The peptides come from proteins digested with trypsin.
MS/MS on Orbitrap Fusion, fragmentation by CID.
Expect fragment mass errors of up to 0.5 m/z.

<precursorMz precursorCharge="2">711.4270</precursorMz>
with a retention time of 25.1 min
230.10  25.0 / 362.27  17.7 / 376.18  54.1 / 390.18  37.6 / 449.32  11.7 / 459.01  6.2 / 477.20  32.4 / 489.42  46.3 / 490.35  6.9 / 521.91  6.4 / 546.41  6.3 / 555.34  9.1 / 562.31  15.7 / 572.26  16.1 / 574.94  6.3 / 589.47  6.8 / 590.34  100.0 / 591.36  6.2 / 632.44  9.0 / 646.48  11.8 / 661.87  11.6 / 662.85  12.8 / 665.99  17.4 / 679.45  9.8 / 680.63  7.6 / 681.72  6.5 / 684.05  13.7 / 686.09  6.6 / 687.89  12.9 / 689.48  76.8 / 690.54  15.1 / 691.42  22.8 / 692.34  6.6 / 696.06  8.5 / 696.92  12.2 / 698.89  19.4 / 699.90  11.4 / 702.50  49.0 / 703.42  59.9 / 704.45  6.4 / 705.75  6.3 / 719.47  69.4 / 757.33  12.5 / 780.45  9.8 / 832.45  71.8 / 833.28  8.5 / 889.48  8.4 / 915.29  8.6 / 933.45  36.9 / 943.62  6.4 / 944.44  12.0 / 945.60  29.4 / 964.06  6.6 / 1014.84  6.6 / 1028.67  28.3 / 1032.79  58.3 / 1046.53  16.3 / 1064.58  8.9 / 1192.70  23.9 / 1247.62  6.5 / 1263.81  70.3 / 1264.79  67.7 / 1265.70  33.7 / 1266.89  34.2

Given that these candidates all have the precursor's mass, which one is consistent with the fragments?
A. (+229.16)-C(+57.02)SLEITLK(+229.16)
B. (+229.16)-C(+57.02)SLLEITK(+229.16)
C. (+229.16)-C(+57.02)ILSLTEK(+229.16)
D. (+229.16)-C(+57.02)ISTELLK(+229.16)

A, peptide (+229.16)-C(+57.02)SLEITLK(+229.16).

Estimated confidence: confident, 99%
What each peak is: y1 = 376.18, y2 = 489.42, y4 = 703.42, y6 = 945.60, y7 = 1032.79, b1 = 390.18, b2 = 477.20, b4 = 719.47, b6 = 933.45, b7 = 1046.53, b3-H2O = 572.26, a1 = 362.27, a2 = 449.32, a3 = 562.31, y3 or b3 = 590.34, y5 or b5 = 832.45, p-H2O++ = 702.50, y2 isotope = 490.35, y4 isotope = 704.45